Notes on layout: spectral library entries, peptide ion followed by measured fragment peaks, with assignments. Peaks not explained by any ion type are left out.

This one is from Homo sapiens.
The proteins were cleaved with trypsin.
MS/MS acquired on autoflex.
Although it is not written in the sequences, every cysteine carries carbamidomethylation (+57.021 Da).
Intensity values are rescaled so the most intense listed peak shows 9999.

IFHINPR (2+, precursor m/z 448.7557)
636.356 / 9999 [y5],
499.296 / 9384 [y4],
783.422 / 3239 [y6],
318.681 / 2573 [y5²⁺],
386.212 / 1904 [y3],
398.217 / 1597 [b3],
369.187 / 1234 [y3-NH3],
392.215 / 926 [y6²⁺],
272.167 / 757 [y2],
285.131 / 564 [int(FH)],
256.152 / 427 [b4²⁺],
365.190 / 328 [int(HIN)],
619.328 / 298 [y5-NH3],
512.259 / 251 [int(FHIN)]
Reliability: confident

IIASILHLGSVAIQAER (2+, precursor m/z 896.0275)
498.327 / 9999 [b5],
1180.638 / 9477 [y11],
930.503 / 8853 [y9],
1294.720 / 8062 [y12+i],
611.412 / 7310 [b6],
748.464 / 6682 [b7],
861.552 / 6629 [b8],
1293.724 / 6596 [y12],
782.940 / 5987 [y15²⁺],
1043.594 / 5287 [y10],
367.234 / 4695 [b4-H2O],
647.363 / 4515 [y12²⁺],
887.525 / 4355 [precursor-NH3²⁺],
590.820 / 4122 [y11²⁺],
687.378 / 3619 [y6],
385.237 / 3583 [b4],
480.311 / 3511 [b5-H2O],
839.480 / 3511 [y16²⁺]
Reliability: confident

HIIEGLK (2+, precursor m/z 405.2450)
550.296 / 9999 [b5],
559.343 / 8676 [y5],
672.425 / 8505 [y6],
446.255 / 7245 [y4],
346.223 / 6137 [b3-H2O],
223.151 / 5781 [a2],
300.153 / 4824 [int(IEG)],
251.147 / 4248 [b2],
364.232 / 3747 [b3],
522.297 / 3679 [a5],
317.215 / 3027 [y3],
428.246 / 1996 [y4-H2O],
493.273 / 1769 [b4],
413.239 / 1410 [int(IIEG)],
541.326 / 1069 [y5-H2O]
Reliability: confident